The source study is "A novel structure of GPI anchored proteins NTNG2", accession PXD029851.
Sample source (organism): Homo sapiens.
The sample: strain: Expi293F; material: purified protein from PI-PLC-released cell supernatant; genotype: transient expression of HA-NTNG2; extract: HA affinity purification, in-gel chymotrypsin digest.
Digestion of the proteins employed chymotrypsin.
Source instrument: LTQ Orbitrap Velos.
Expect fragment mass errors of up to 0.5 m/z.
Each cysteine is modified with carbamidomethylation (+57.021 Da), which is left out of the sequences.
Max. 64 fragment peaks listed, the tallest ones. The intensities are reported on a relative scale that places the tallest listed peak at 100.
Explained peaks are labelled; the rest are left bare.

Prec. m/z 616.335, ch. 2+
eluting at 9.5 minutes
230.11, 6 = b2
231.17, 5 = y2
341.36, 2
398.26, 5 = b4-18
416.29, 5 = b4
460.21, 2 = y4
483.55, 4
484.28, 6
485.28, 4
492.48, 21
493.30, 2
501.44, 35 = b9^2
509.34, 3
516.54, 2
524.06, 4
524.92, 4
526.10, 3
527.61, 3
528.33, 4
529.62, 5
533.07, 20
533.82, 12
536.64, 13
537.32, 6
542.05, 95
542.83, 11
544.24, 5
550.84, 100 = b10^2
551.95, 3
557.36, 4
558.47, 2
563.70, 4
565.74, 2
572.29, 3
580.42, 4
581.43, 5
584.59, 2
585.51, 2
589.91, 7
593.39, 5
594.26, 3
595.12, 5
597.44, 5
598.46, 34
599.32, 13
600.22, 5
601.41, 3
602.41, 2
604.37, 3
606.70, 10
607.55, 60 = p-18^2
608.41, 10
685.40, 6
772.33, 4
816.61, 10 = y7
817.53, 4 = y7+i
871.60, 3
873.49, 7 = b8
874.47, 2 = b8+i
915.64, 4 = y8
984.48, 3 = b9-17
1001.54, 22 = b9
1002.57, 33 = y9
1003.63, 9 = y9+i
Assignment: TQSVKNNTQVL
Assignment confidence: 99%
Other possibilities: none
Matched intensity: 45%
Bond coverage: 7 of 10
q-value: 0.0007
Protein: Small nuclear ribonucleoprotein Sm D2 (SNRPD2, P62316)
Position in protein: 33-43
Order not fixed by the main ion series: T1-Q2, K5-N7